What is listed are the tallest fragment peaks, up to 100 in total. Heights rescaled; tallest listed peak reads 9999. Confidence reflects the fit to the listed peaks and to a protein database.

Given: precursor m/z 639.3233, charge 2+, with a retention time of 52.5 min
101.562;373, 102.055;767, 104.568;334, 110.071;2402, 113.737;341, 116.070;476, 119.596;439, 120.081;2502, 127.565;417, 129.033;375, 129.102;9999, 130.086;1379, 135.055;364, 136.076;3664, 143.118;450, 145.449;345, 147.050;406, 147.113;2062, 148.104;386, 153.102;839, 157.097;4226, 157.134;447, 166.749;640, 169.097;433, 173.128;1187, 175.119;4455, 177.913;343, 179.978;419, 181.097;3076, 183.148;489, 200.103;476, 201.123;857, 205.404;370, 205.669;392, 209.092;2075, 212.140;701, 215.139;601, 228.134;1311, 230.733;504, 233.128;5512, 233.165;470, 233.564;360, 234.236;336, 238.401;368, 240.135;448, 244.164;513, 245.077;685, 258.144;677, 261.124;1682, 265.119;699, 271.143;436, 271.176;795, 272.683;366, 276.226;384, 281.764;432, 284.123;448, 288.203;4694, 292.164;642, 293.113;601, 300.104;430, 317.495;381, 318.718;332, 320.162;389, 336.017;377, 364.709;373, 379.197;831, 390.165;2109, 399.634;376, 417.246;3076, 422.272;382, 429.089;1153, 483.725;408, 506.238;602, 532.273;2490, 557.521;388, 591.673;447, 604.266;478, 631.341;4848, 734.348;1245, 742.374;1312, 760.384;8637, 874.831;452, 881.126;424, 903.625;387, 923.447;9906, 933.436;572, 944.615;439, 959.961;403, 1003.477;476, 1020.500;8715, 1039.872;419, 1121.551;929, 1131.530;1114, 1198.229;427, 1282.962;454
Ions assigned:
175.119 → y1 +R
288.203 → y2 +L
417.246 → y3 +E
532.273 → y4 +D
631.341 → y5 +V
760.384 → y6 +E
923.447 → y7 +Y
1020.500 → y8 +P
1121.551 → y9 +T
157.097 → b1 +(+43.01)-L
258.144 → b2 +T
271.176 → y2-NH3
742.374 → y6-H2O
1003.477 → y8-NH3
240.135 → b2-H2O
129.102 → a1
233.128 → PY-CO internal
245.077 → DE internal
261.124 → PY internal
265.119 → YE-CO internal
293.113 → YE internal
390.165 → PYE internal
604.266 → PYEVD internal
102.055 → imm E
136.076 → imm Y
First choice: (+43.01)-LTPYEVDELR
Match probability: 99%
Other contenders: nothing close
Elemental formula: C56H88N14O20 | Theoretical neutral mass: 1276.6299 Da | Matched intensity: 64% | Bonds covered: 9 of 9 | From protein: Probable ATP-dependent RNA helicase DDX17 (DDX17, Q92841) | Location: 144-153 | Measured neutral mass: 1276.632 Da | Order taken from the database: none

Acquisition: Sample origin: Homo sapiens. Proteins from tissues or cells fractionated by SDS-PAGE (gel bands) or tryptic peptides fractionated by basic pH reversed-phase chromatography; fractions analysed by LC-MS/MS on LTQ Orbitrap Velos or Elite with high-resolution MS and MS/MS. Conditions of this sample: clinical group: histologically normal; time: adult; material: CD4+ T cells; extract: basic reversed-phase peptide fractionation; method: basic reversed-phase fractionation, LTQ Orbitrap Velos; fraction: 17. The protease used was trypsin. Fragment ions were generated by HCD.